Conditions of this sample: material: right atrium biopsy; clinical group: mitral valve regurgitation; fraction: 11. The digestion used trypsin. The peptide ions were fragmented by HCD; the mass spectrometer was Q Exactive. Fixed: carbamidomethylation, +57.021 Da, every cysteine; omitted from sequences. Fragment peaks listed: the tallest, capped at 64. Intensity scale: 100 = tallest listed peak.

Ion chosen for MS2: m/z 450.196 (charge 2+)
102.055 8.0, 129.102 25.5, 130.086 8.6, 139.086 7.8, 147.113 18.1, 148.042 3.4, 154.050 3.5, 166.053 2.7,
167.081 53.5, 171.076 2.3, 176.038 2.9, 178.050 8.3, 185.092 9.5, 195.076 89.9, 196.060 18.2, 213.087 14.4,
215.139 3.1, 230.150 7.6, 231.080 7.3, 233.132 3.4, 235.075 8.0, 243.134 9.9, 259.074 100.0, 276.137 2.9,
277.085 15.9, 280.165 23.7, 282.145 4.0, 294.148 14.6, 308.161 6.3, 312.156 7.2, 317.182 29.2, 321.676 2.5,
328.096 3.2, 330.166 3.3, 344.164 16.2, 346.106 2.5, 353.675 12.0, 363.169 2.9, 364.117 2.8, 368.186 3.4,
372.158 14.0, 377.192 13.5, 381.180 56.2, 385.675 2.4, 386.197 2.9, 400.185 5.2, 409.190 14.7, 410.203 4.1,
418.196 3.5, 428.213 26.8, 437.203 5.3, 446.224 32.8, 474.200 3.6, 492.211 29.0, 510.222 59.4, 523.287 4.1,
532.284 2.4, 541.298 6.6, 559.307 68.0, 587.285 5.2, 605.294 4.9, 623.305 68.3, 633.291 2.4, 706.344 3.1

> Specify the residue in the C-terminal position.
It is lysine (K).

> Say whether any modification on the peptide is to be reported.
Yes; oxidation on M2 and oxidation on M6.

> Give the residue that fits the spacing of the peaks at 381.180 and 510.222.
The observed gap, 129.042, agrees with the residue mass of glutamate (E), 129.043.

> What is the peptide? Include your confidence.
  EM(+15.99)IESM(+15.99)K, probability 99%

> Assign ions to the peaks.
147.113 [y1], 294.148 [y2], 381.180 [y3], 510.222 [y4], 623.305 [y5], 312.156 [y5²⁺], 385.675 [y6²⁺], 277.085 [b2], 129.102 [y1-H2O], 130.086 [y1-NH3], 230.150 [y2-CH4SO], 276.137 [y2-H2O], 317.182 [y3-CH4SO], 363.169 [y3-H2O], 446.224 [y4-CH4SO], 492.211 [y4-H2O], 559.307 [y5-CH4SO], 605.294 [y5-H2O], 706.344 [y6-CH4SO], 353.675 [y6-CH4SO²⁺], 213.087 [b2-CH4SO], 259.074 [b2-H2O], 372.158 [b3-H2O], 102.055 [a1], 418.196 [parent-CH4SO²⁺], 215.139 [internal-IE-CO], 235.075 [internal-SM(+15.99)], 243.134 [internal-IE], 330.166 [internal-IES], 346.106 [internal-ESM(+15.99)-H2O], 364.117 [internal-ESM(+15.99)]

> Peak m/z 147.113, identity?
mz=147.113; ion=y1; description=the last residue (K), charge 1+